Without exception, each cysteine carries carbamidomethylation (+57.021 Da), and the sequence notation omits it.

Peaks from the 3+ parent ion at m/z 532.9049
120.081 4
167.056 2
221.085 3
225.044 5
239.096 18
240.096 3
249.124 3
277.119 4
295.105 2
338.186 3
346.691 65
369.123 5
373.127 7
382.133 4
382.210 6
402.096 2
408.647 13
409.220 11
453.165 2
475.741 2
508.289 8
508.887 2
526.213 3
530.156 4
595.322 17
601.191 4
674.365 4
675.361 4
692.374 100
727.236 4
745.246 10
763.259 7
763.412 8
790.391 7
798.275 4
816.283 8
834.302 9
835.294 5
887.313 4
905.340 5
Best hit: ECEQ(+0.98)AGSAAPSVFSR - 0.90
Elemental formula: C65H101N19O26S | Calculated mass: 1595.6886 Da | Matched intensity: 71% | Cleavages seen: 6 of 14 | Source protein: Musculoskeletal embryonic nuclear protein 1 (MUSTN1, Q8IVN3) | Location: 46-60 | Organism: Homo sapiens | Neutral mass: 1595.693 Da
Peak identities: y3 (409.220), y4 (508.289), y5 (595.322), y6 (692.374), y6^2 (346.691), y7 (763.412), y7^2 (382.210), b7 (763.259), b8 (834.302), b9 (905.340), y6-H2O (674.365), b4-H2O (530.156), b5-H2O (601.191), b7-H2O (745.246), b8-H2O (816.283), immonium F (120.081)

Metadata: The sample analysed here came from Homo sapiens. Protease: trypsin. Precursors were fragmented using HCD.